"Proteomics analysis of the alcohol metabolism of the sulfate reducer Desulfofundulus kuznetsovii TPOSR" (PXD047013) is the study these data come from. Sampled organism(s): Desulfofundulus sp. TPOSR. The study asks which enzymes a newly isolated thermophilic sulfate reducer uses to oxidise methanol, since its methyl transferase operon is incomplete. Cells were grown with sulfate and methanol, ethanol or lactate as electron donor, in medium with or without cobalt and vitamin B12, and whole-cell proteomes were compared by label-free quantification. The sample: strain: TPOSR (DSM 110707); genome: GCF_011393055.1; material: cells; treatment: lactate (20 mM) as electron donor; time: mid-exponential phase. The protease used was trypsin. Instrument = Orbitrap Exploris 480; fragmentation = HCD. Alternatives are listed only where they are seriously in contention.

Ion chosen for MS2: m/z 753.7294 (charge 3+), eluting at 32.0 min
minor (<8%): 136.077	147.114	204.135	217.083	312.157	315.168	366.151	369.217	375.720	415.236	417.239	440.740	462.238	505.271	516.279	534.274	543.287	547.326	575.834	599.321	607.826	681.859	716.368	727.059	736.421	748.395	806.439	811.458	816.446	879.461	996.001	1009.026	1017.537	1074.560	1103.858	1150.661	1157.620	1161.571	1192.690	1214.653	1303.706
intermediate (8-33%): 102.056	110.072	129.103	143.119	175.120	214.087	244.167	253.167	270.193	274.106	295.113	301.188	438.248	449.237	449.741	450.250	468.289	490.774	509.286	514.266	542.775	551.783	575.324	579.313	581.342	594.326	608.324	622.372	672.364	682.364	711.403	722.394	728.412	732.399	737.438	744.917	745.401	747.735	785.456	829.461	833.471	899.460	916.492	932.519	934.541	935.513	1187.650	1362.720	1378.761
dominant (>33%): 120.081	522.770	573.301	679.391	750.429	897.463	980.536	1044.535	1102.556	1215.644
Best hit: LRPVDFTSEGIFM[Oxidation]AGLAHGPK
Match confidence: 99%
Modifications: oxidation on M13 | Formula: C102H159N27O29S | Calculated monoisotopic mass: 2258.1518 Da | Precursor mass error: +6.5 ppm | Share of listed intensity explained: 75% | Neutral mass: 2258.166 Da
Labelled peaks:
y1+ 147.114
y2+ 244.167
y3+ 301.188
y4+ 438.248
y5+ 509.286
y6+ 622.372
y7+ 679.391
y8+ 750.429
y8++ 375.720
y9+ 897.463
y9++ 449.237
y10+ 1044.535
y10++ 522.770
y11+ 1157.620
y11++ 579.313
y12++ 607.826
b2+ 270.193
b5+ 581.342
b6+ 728.412
b7+ 829.461
b7++ 415.236
b8+ 916.492
b10+ 1102.556
b10++ 551.783
b11+ 1215.644
b11++ 608.324
b12+ 1362.720
b12++ 681.859
y1-H2O+ 129.103
y9-CH4SO+ 833.471
y9-CH4SO++ 417.239
y10-CH4SO+ 980.536
y10-CH4SO++ 490.774
b2-NH3+ 253.167
b3-H2O++ 175.120
b8-NH3+ 899.460
b8-H2O++ 449.741
b9-H2O++ 514.266
b10-H2O++ 542.775
b11-H2O++ 599.321
a10+ 1074.560
a11+ 1187.650
parent-CH4SO+++ 732.399
int. SE 217.083
int. SEG 274.106
int. FM[Oxidation] 295.113
int. PVD 312.157
int. FM[Oxidation]A 366.151
imm E 102.056
imm H 110.072
imm F 120.081
b12++ isotope 682.364